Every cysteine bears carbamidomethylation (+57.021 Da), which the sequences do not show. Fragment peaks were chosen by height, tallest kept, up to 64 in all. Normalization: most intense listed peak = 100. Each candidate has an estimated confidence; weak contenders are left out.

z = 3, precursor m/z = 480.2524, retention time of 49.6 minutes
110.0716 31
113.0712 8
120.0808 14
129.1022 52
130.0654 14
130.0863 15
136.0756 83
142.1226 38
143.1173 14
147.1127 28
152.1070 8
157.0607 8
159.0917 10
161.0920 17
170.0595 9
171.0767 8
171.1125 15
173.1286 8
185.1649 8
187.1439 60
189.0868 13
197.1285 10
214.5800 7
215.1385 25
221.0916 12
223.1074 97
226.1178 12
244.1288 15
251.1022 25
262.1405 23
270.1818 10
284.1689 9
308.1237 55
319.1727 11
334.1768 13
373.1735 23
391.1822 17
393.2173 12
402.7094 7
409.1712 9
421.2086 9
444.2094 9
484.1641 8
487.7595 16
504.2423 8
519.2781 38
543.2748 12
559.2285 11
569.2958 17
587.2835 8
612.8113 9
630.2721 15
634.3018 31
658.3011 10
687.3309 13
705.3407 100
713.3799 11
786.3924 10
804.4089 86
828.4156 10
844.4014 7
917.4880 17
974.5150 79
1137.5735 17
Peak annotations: 147.1127 is y1 | 262.1405 is y2 | 391.1822 is y3 | 519.2781 is y4 | 634.3018 is y5 | 705.3407 is y6 | 804.4089 is y7 | 402.7094 is y7^2+ | 917.4880 is y8 | 974.5150 is y9 | 487.7595 is y9^2+ | 1137.5735 is y10 | 569.2958 is y10^2+ | 612.8113 is y11^2+ | 215.1385 is b2 | 129.1022 is y1-H2O | 130.0863 is y1-NH3 | 244.1288 is y2-H2O | 373.1735 is y3-H2O | 687.3309 is y6-H2O | 786.3924 is y7-H2O | 197.1285 is b2-H2O | 504.2423 is b5-H2O | 187.1439 is a2 | 143.1173 is GL-CO internal | 161.0920 is TS-CO internal | 171.0767 is TS-H2O internal | 171.1125 is GL internal | 189.0868 is TS internal | 221.0916 is YG internal | 223.1074 is SY-CO internal | 251.1022 is SY internal | 270.1818 is GLV internal | 308.1237 is SYG internal | 334.1768 is YGL internal | 409.1712 is TSYG internal | 421.2086 is SYGL internal | 444.2094 is ADKE internal | 136.0756 is immonium Y
Top candidate: ITSYGLVADKEDK (confidence 99%)
PTMs: none; Elemental formula: C63H103N15O23; Error: +0.2 ppm; Matched intensity: 79%; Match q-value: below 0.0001; Protein: Ribonuclease J (rnj, A0AAI8MQ03); Order not fixed by the main ion series: I1-T2

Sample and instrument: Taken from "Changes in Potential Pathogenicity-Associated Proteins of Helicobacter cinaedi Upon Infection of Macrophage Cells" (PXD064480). The sample analysed here came from Helicobacter cinaedi CCUG 18818 = ATCC BAA-847. The enzyme used for digestion was trypsin. The peptides were measured on Q Exactive HF.